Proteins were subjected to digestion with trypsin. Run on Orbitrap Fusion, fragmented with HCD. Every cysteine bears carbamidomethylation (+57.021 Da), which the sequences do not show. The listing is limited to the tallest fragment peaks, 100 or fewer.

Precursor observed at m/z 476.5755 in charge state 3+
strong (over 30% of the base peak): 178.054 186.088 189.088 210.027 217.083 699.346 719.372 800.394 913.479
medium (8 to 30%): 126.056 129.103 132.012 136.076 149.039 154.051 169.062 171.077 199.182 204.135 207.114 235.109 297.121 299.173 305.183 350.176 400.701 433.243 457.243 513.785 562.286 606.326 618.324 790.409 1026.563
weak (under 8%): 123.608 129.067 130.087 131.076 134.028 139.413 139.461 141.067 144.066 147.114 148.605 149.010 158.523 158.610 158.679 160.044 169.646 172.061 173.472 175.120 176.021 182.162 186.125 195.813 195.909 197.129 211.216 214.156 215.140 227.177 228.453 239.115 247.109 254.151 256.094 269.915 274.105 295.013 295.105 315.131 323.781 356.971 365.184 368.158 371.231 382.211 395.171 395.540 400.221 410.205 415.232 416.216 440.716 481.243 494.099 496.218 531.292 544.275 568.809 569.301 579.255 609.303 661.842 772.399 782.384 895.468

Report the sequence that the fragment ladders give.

The uncharged mass of the precursor at m/z 476.5755 (3+) is 1426.705 Da.

y ions: C-terminus first, starting mass water plus a proton (19.018):
y1 147.114: +128.096 = K
y2 204.135: +57.021 = G
y3 305.183: +101.048 = T
y4 433.243: +128.060 = Q
y5 562.286: +129.043 = E
y6 699.346: +137.060 = H
y7 800.394: +101.048 = T
y8 913.479: +113.085 = L/I
y9 1026.563: +113.084 = L/I
The gap from the last y ion to the whole peptide (MH+) is 401.15, which corresponds to a gap of unknown composition

b series, read from the N-terminus, starting from a proton (1.007):
b2 217.083: +216.076 = tentatively D + T, or E + S, order unknown
b3 274.105: +57.022 = G

The complement of y 1026.563 lies 128.05 from b 274.105: Q

That gives [216.076 Da]GQLLTHEQTGK; these steps do not settle the rest. I and L are not distinguished.

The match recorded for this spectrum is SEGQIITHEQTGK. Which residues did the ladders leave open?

SE accounts for the 216.076 gap (calc. 216.075).
The peptide's calculated mass is 1426.705 Da.

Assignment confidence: very high
Interpreted peaks: 129.103 -> y1-H2O; 130.087 -> y1-NH3; 147.114 -> y1; 186.088 -> internal-GQ; 186.125 -> y2-H2O; 189.088 -> a2; 197.129 -> internal-IT-H2O; 199.182 -> internal-II-CO; 204.135 -> y2; 215.140 -> internal-IT; 217.083 -> b2; 227.177 -> internal-II; 239.115 -> internal-TH; 256.094 -> b3-H2O; 274.105 -> b3; 297.121 -> internal-EGQ-H2O; 299.173 -> internal-GQI; 305.183 -> y3; 315.131 -> internal-EGQ; 350.176 -> y6++; 368.158 -> internal-THE; 395.171 -> internal-HEQ; 400.701 -> y7++; 415.232 -> y4-H2O; 416.216 -> y4-NH3; 433.243 -> y4; 457.243 -> y8++; 481.243 -> internal-ITHE; 496.218 -> internal-THEQ; 513.785 -> y9++; 544.275 -> y5-H2O; 562.286 -> y5; 568.809 -> y10-H2O++; 569.301 -> y10-NH3++; 606.326 -> y11++; 661.842 -> y12-H2O++; 699.346 -> y6; 782.384 -> y7-H2O; 800.394 -> y7; 895.468 -> y8-H2O; 913.479 -> y8; 1026.563 -> y9